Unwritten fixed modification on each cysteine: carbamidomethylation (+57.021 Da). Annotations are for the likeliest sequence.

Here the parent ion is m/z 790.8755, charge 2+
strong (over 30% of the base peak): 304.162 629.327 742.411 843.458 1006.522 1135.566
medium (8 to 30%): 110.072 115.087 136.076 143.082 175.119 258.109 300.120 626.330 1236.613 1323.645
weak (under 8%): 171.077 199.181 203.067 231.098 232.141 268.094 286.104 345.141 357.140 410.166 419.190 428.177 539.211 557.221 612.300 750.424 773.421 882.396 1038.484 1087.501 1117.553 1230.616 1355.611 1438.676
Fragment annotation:
m/z 115.087: a2
m/z 136.076: imm Y
m/z 143.082: b2
m/z 175.119: y1
m/z 203.067: int(DS)
m/z 231.098: int(TE)
m/z 258.109: b3
m/z 304.162: y2
m/z 345.141: b4
m/z 419.190: y3
m/z 428.177: b5-H2O
m/z 557.221: b6-H2O
m/z 612.300: y5-NH3
m/z 629.327: y5
m/z 742.411: y6
m/z 843.458: y7
m/z 1006.522: y8
m/z 1117.553: y9-H2O
m/z 1135.566: y9
m/z 1236.613: y10
m/z 1323.645: y11
m/z 1438.676: y12
Peptide: AADSTEYTLPIDER, 0.99
Modified residues: none | Elemental formula: C67H105N17O27 | Matched intensity: 83% | Bond coverage: 11 of 13 | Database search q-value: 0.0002 | Protein match: DUF3071 domain-containing protein (SRIMR7_09955, A0ABY3YYT3) | Observed mass: 1579.736 Da | Order not fixed by the main ion series: P10-I11

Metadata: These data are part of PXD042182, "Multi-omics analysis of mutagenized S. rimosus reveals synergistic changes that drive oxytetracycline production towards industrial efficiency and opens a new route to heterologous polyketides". Organism: Streptomyces rimosus subsp. rimosus. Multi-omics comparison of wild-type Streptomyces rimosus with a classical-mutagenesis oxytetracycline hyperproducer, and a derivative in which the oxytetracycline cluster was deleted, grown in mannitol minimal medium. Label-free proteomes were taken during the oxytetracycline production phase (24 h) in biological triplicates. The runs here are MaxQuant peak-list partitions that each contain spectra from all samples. The sample: material: cells. The sample was digested using trypsin. Instrument for these spectra: Q Exactive HF. These are deconvoluted peaks, so an ion of higher charge, the precursor included, can appear at its 1+ m/z.